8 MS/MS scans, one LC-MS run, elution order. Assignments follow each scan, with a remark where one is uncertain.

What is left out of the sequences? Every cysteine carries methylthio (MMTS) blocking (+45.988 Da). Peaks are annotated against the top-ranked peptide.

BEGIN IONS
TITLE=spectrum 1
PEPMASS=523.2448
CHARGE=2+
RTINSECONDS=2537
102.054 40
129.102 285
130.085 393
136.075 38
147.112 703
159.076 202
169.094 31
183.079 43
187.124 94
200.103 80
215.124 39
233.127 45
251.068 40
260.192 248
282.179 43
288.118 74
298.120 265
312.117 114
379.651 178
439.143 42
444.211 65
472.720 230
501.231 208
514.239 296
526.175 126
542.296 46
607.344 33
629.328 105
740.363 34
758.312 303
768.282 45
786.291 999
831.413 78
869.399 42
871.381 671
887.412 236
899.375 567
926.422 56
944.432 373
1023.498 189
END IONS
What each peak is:
mz,ion
102.05,imm E
129.10,y1-H2O
130.09,y1-NH3
136.08,imm Y
147.11,y1
159.08,b2
288.12,b3
439.14,b4
444.21,y7^2+
472.72,y8^2+
514.24,prec-H2O^2+
526.18,b5
607.34,y5
740.36,y6-H2O
768.28,b7-H2O
786.29,b7
869.40,y7-H2O
871.38,a8
887.41,y7
899.38,b8
926.42,y8-H2O
944.43,y8
Best candidate: TGEESPYIK, carrying a sodium ion in place of a proton (+21.982 Da) at an undetermined site
Estimated confidence: high
Alternatives: none close

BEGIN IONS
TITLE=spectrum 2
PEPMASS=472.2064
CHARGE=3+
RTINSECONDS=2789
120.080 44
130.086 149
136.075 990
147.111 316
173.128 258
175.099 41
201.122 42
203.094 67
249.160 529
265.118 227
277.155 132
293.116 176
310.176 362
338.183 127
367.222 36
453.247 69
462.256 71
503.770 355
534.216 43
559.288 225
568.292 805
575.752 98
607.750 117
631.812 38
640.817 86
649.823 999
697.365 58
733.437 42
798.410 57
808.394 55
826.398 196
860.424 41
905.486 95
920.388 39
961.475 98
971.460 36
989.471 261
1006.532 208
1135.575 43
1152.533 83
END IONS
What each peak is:
mz,ion
120.08,imm F
136.08,imm Y
173.13,a2
201.12,b2
338.18,y2
534.22,y8^2+
575.75,y9-CH4SO^2+
607.75,y9^2+
920.39,y7
Best candidate: TVFM(ox)DTHNDYR
Estimated confidence: low
Alternatives: none close

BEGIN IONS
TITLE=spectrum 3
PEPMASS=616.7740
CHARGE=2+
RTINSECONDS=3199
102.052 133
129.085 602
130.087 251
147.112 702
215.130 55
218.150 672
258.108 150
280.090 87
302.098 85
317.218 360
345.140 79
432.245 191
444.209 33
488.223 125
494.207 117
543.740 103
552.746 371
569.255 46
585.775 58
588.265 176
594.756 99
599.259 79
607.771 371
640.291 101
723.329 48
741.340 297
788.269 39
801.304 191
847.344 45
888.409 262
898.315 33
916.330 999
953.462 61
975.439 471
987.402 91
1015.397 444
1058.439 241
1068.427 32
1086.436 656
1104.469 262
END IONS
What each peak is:
mz,ion
130.09,y1-NH3
147.11,y1
218.15,y2
258.11,b3
317.22,y3
345.14,b4
432.25,y4
488.22,y9^2+
543.74,y10-H2O^2+
552.75,y10^2+
569.26,y5
588.27,y11^2+
607.77,prec-H2O^2+
640.29,y6
723.33,y7-H2O
741.34,y7
801.30,b8
888.41,y8
898.32,b9-H2O
916.33,b9
975.44,y9
987.40,a10
1015.40,b10
1058.44,a11
1068.43,b11-H2O
1086.44,b11
Best candidate: GAESFTADDVAK and a sodium ion in place of a proton (+21.982 Da), position not fixed by the fragments
Estimated confidence: high
Alternatives: none close

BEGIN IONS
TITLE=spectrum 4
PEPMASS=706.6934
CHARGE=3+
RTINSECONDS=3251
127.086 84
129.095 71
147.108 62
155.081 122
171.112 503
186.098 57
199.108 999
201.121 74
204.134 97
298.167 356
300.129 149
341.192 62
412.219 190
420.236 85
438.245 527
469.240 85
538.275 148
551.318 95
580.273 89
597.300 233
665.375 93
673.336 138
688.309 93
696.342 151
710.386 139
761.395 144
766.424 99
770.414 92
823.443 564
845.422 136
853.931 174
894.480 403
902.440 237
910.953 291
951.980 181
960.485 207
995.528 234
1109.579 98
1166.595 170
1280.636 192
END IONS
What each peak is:
mz,ion
171.11,a2
199.11,b2
204.13,y2
300.13,int NGQ
341.19,y3
412.22,b4
420.24,y4-H2O
438.25,y4
469.24,b5
580.27,b6-NH3
597.30,b6
665.38,y6
696.34,y14-NH3^2+
710.39,b7
761.40,y15^2+
766.42,y7
823.44,y8
845.42,y17-NH3^2+
853.93,y17^2+
894.48,y9
902.44,y18-NH3^2+
910.95,y18^2+
951.98,y19-NH3^2+
960.49,y19^2+
995.53,y10
1109.58,y11
1166.60,y12
1280.64,y13
Best candidate: (+26)-TAVNGQLQNGNTAGTNLPHGK
Estimated confidence: high
Alternatives: none close

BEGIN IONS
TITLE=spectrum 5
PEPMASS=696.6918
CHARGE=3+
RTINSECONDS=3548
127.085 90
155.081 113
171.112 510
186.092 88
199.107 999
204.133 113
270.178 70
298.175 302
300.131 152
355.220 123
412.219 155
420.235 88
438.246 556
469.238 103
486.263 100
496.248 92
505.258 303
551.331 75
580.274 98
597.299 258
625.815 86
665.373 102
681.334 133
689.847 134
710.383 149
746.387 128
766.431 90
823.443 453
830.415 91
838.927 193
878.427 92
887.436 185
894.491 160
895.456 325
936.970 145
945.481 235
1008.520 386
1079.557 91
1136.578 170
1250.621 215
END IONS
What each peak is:
mz,ion
171.11,a2
199.11,b2
204.13,y2
270.18,a3
298.18,b3
300.13,int NGQ
412.22,b4
420.24,y4-H2O
438.25,y4
469.24,b5
496.25,y10-NH3^2+
551.33,y5
580.27,b6-NH3
597.30,b6
625.82,y13^2+
665.37,y6
681.33,y14-NH3^2+
689.85,y14^2+
710.38,b7
746.39,y15^2+
823.44,y8
830.42,y17-NH3^2+
838.93,y17^2+
887.44,y18-NH3^2+
936.97,y19-NH3^2+
945.48,y19^2+
1008.52,y10
1079.56,y11
1136.58,y12
1250.62,y13
Best candidate: (+26)-TAVNGQLQNGANAGTNLPHGK
Estimated confidence: high
Alternatives: none close

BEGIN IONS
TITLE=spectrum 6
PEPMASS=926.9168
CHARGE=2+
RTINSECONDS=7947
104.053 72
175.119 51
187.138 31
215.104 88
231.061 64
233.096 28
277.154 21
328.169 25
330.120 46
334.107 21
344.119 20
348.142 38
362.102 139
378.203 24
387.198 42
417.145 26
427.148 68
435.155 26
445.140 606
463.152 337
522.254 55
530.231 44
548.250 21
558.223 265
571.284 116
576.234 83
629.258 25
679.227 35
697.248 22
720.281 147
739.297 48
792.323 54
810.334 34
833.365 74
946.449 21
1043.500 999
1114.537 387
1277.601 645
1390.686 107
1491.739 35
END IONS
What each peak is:
mz,ion
104.05,imm M
175.12,y1
231.06,b2
233.10,int MT
277.15,int IY
334.11,a3
362.10,b3
378.20,int TIY
387.20,y3
435.16,a4
445.14,b4-H2O
463.15,b4
522.25,y9^2+
558.22,b5-H2O
571.28,y5
576.23,b5
720.28,y6
739.30,b6
792.32,b7-H2O
810.33,b7
833.37,y7
946.45,y8
1043.50,y9
1114.54,y10
1277.60,y11
1390.69,y12
1491.74,y13
Best candidate: DDMTIYAPILCP(ox)APDR
Estimated confidence: moderate
Alternatives: none close

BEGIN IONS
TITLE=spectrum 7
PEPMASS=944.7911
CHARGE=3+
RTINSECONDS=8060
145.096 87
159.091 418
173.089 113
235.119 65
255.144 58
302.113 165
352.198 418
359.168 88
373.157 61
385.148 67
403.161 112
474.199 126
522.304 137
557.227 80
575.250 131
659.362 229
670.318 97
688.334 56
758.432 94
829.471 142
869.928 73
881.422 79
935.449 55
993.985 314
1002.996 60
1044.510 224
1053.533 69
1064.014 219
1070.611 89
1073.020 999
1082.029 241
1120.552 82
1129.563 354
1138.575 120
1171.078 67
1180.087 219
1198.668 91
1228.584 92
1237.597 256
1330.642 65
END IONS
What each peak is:
mz,ion
145.10,a2
159.09,imm W
173.09,b2
235.12,int PH
255.14,y2
302.11,int WD
352.20,y3
359.17,b3
385.15,int WDT-H2O
403.16,int WDT
474.20,b4
522.30,y5
575.25,b5
659.36,y6
670.32,b6-H2O
688.33,b6
758.43,y7
829.47,y8
869.93,y16^2+
993.99,y18^2+
1044.51,y19^2+
1064.01,y20-H2O^2+
1070.61,y10
1073.02,y20^2+
1120.55,y21-H2O^2+
1129.56,y21^2+
1171.08,y22-H2O^2+
1180.09,y22^2+
1198.67,y11
1228.58,y23-H2O^2+
1237.60,y23^2+
1330.64,y24^2+
Best candidate: TAWDTLGTTFN(-nh3)DEAQQQLAVHGLPHV
Estimated confidence: low
Alternatives: TAWDTLGTTFNDEAQ(-nh3)QQLAVHGLPHV (very low)
The site of the modification is ambiguous.

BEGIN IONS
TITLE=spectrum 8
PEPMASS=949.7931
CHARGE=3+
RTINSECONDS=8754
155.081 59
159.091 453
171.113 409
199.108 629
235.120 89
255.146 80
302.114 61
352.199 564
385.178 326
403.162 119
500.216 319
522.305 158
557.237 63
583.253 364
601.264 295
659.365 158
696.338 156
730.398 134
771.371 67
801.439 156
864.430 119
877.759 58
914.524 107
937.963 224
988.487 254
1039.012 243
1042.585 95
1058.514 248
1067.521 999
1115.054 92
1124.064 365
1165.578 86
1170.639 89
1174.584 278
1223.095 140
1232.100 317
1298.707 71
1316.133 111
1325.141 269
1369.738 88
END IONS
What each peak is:
mz,ion
159.09,imm W
171.11,a2
199.11,b2
235.12,int PH
255.15,y2
302.11,int WD
352.20,y3
403.16,int WDT
500.22,b4
522.31,y5
583.25,b5-H2O
601.26,b5
659.37,y6
696.34,b6-H2O
730.40,y7
771.37,b7
801.44,y8
864.43,y16^2+
914.52,y9
937.96,y17^2+
988.49,y18^2+
1039.01,y19^2+
1042.59,y10
1058.51,y20-H2O^2+
1067.52,y20^2+
1115.05,y21-H2O^2+
1124.06,y21^2+
1165.58,y22-H2O^2+
1170.64,y11
1174.58,y22^2+
1223.10,y23-H2O^2+
1232.10,y23^2+
1298.71,y12
1316.13,y24-H2O^2+
1325.14,y24^2+
1369.74,y13
Best candidate: (+26)-TAWDTLGTTFNDEAQQQLAAHGLPHV
Estimated confidence: high
Alternatives: none close

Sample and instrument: The sample was prepared from Heligmosomoides polygyrus bakeri. The sample: material: excretory-secretory products; time: L4 stage (6 days post infection). Protein digestion was performed with trypsin. Instrument = LTQ Orbitrap Elite.